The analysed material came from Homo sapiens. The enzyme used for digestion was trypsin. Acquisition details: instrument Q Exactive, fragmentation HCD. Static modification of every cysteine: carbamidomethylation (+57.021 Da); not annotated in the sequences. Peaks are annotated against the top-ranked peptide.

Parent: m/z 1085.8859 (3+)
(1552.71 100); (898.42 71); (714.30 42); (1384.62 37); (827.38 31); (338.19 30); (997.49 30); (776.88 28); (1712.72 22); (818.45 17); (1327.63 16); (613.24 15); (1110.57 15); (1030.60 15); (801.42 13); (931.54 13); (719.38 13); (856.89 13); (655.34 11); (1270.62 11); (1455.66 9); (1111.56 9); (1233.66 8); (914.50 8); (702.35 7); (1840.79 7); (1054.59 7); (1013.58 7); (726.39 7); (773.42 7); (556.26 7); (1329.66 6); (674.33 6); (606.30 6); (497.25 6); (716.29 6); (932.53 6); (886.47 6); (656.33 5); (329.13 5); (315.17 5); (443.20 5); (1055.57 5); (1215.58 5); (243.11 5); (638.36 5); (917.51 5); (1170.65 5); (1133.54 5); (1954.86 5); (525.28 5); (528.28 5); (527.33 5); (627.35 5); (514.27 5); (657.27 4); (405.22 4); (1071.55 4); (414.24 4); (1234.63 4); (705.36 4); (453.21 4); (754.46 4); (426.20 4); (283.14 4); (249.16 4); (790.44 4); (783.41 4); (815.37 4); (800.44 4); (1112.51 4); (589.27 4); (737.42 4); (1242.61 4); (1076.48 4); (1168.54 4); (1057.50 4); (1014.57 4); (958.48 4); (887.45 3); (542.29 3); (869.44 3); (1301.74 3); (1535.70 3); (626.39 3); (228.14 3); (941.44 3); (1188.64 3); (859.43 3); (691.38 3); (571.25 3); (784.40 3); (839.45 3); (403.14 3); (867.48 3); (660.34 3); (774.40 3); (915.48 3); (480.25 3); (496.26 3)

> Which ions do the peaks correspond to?
228.14 -> internal NL, 243.11 -> internal NGA, 249.16 -> a2, 283.14 -> internal PAGG, 315.17 -> internal SNL, 338.19 -> y2, 403.14 -> internal NGAC, 405.22 -> b3, 453.21 -> y3, 556.26 -> internal PAGGCL, 589.27 -> b5-17, 606.30 -> b5, 613.24 -> y4, 702.35 -> b6-17, 714.30 -> y5, 719.38 -> b6, 776.88 -> y14(2+), 800.44 -> b7-18, 801.42 -> b7-17, 818.45 -> b7, 827.38 -> y6, 856.89 -> y15(2+), 898.42 -> y7, 914.50 -> b8-17, 931.54 -> b8, 997.49 -> y8, 1013.58 -> b9-17, 1030.60 -> b9, 1110.57 -> y9, 1170.65 -> b11-18, 1270.62 -> y10, 1301.74 -> b12, 1327.63 -> y11, 1384.62 -> y12, 1455.66 -> y13, 1535.70 -> y14-17, 1954.86 -> y18

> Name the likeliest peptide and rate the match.
LYQSNLVLVSAINGACPAGGCLVALTCDYR (confidence 99%)

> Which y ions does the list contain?
y2, y3, y4, y5, y6, y7, y8, y9, y10, y11, y12, y13, y14, y15 and y18.

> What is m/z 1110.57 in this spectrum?
You are looking at y9 at m/z 1110.57, which corresponds to the last 9 residues (LVALTCDYR), charge 1+.

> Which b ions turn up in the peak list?
b3, b5, b6, b7, b8, b9 and b12.

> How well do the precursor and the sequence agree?
The theoretical value, m/z 1085.8702, yields a relative error of +14.5 ppm.